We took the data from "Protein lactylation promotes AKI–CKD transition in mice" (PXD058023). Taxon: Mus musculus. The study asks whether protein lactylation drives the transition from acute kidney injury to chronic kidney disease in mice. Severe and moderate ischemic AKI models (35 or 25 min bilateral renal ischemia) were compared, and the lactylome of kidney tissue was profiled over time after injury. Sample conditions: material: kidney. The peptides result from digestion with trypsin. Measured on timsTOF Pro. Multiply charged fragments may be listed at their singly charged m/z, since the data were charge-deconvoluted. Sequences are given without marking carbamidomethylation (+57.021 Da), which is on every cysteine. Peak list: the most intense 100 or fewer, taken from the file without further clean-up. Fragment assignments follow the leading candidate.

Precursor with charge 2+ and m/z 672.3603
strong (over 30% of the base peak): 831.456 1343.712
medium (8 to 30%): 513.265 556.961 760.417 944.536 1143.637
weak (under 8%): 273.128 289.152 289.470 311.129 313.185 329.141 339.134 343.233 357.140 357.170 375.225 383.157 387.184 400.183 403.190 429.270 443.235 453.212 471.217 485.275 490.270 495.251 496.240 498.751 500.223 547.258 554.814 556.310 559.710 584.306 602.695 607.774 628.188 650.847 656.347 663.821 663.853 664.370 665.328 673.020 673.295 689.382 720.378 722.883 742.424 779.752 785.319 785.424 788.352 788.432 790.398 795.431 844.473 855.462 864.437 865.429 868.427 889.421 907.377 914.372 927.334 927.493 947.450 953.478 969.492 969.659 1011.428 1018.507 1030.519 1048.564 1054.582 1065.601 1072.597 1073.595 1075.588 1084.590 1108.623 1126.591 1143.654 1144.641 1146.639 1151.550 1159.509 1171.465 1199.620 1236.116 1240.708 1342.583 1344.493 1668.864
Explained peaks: y3 +LDK at 375.225, y5 +K[Lactyl]N at 689.382, y6 +A at 760.417, y7 +A at 831.456, y8 +I at 944.536, y9 +Q at 1072.597, y10 +A at 1143.637, b4 at 400.183, b5 +I at 513.265, b6 +A at 584.306, b8 +AK[Lactyl] at 855.462, b9 +N at 969.492, y9-H2O at 1054.582, y10-NH3 at 1126.591, b4-NH3 at 383.157, b5-H2O at 495.251, b5-NH3 at 496.240, a5 at 485.275, a6 at 556.310, parent-NH3²⁺ at 663.853, parent at 1343.712, internal AQI at 313.185, y9 iso1 at 1073.595, y10 iso1 at 1144.641
Call: AEAQIAAK[Lactyl]NLDK (0.90)
Mods: lactylation on K8 | Monoisotopic mass: 1342.7092 Da | Precursor error: -2.4 ppm | Bond coverage: 8 of 11 | Protein match: Aspartate aminotransferase, mitochondrial (Got2, P05202) | Position in protein: 83-94 | Order not fixed by the main ion series: A1-E2, L10-K12